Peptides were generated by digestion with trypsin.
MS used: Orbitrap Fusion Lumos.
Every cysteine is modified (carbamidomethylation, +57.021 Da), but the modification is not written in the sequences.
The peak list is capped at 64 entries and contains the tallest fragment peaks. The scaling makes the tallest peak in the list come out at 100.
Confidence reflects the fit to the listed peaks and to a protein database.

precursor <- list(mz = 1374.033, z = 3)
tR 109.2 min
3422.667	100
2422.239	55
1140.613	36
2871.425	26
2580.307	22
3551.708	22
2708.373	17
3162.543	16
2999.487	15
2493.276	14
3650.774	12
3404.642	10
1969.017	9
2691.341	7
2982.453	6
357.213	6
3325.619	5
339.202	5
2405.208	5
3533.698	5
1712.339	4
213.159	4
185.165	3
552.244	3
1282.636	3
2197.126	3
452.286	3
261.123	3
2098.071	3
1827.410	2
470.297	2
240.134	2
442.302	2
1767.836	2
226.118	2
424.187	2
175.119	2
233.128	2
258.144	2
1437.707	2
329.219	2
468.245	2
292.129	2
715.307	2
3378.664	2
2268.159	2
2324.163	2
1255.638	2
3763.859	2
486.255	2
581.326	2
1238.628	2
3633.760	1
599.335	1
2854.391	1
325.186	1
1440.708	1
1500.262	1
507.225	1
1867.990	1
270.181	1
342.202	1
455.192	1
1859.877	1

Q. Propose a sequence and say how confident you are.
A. LVGSIVEPYYQYQSAPGAVETNSAALRDPVFYQFIAR
Posterior probability: 0.98

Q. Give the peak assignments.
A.
175.12 y1
1140.61 y9
1255.64 y10
1867.99 y16
1969.02 y17
2098.07 y18
2197.13 y19
2268.16 y20
2422.24 y22
2493.28 y23
2580.31 y24
2708.37 y25
2871.43 y26
2999.49 y27
1500.26 y27++
3162.54 y28
3325.62 y29
3422.67 y30
3551.71 y31
3650.77 y32
3763.86 y33
213.16 b2
270.18 b3
357.21 b4
470.30 b5
1238.63 y10-NH3
2405.21 y22-NH3
2854.39 y26-NH3
2982.45 y27-NH3
3404.64 y30-H2O
3533.70 y31-H2O
1767.84 y31-NH3++
3633.76 y32-NH3
339.20 b4-H2O
452.29 b5-H2O
2691.34 b26-H2O
185.17 a2
329.22 a4
442.30 a5
226.12 internal APG
233.13 internal PY-CO
240.13 internal GSI-H2O
258.14 internal GSI
261.12 internal PY
292.13 internal YQ
325.19 internal PGAV
342.20 internal IVE
424.19 internal PYY
455.19 internal YYQ
552.24 internal PYYQ
715.31 internal PYYQY

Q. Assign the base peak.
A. Identity of m/z 3422.667: y30 - the last 30 residues (PYYQYQSAPGAVETNSAALRDPVFYQFIAR), charge 1+.

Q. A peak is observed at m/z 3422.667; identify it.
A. m/z 3422.667 = y30; the last 30 residues (PYYQYQSAPGAVETNSAALRDPVFYQFIAR), charge 1+.

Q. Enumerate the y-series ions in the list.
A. y1, y9, y10, y16, y17, y18, y19, y20, y22, y23, y24, y25, y26, y27, y28, y29, y30, y31, y32 and y33.

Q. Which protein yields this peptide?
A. Hemocyanin/hexamerin middle domain-containing protein (g.40478, A0A1B6FQ89, Cuerna arida), residues 386 to 422 (shared; other genes: 1).